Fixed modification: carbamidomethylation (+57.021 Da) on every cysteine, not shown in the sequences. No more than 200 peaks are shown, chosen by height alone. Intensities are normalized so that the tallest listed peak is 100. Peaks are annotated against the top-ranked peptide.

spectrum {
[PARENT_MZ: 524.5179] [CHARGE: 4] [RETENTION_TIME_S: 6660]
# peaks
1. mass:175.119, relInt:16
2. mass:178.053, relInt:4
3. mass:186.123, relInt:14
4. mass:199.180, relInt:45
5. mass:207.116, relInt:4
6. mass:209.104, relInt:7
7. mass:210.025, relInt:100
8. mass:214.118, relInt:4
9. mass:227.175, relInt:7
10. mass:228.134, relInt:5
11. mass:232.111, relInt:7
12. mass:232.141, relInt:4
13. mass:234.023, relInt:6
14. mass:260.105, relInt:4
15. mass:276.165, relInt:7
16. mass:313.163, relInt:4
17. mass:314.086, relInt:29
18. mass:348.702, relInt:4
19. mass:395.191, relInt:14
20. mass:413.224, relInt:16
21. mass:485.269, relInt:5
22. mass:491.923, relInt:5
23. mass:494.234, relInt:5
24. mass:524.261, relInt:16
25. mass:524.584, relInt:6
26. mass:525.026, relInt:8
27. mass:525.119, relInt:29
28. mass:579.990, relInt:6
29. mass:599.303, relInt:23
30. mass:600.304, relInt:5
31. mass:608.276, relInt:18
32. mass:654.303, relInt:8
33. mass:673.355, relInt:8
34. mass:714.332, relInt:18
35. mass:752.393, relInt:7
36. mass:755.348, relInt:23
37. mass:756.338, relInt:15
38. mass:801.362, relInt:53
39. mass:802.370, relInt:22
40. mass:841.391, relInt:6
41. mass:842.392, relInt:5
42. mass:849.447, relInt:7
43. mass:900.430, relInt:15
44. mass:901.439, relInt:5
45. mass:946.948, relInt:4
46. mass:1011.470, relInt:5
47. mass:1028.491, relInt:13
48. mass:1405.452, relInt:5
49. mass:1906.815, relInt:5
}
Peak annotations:
y1 +R 175.119
y2 +T 276.165
y3 +H 413.224
y3^2 207.116
y4 +W 599.303
y5 +D 714.332
y6 +S 801.362
y7 +V 900.430
y8 +Q 1028.491
b2 +LL 227.175
y8-17 1011.470
a2 199.180
y4 iso1 600.304
y6 iso1 802.370
y7 iso1 901.439
Proposed peptides:
- LLNVAHQYQQVSDWHTR | almost certain, 99%
Precursor error: +1.4 ppm | Explained intensity: 39% | Bonds covered: 9 of 16

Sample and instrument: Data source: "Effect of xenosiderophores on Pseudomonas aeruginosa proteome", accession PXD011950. This one is from Pseudomonas aeruginosa PAO1. Cells lysed by sonication; protein precipitated with ammonium acetate in methanol, reduced, alkylated and digested with trypsin; nanoLC-MS/MS on an EASY-nLC 1000 with a Q Exactive Plus, label-free shotgun proteomics. Conditions of this sample: strain: PAO1; material: cell lysate; medium: iron-starvation medium. Proteolysis: trypsin.